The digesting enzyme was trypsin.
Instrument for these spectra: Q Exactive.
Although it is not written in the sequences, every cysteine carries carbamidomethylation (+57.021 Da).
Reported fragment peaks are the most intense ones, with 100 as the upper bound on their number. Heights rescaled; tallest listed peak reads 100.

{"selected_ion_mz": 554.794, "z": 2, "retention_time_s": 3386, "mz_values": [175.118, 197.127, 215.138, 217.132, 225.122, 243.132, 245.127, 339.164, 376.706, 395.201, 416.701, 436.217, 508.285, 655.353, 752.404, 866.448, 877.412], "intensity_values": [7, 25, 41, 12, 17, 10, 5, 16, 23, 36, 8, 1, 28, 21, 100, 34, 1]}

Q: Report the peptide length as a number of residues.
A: It has 9 residues.

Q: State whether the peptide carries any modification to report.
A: Modifications to report: none.

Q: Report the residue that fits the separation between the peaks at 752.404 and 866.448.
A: With a residue mass of 114.043, asparagine (N) matches the gap of 114.044.

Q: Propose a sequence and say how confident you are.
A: ELNPFLGYR 0.99

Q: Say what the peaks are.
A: 175.118 = y1, 395.201 = y3, 508.285 = y4, 655.353 = y5, 752.404 = y6, 376.706 = y6^2, 866.448 = y7, 243.132 = b2, 225.122 = b2-H2O, 339.164 = b3-H2O, 436.217 = b4-H2O, 215.138 = a2, 217.132 = int(PF-CO), 245.127 = int(PF)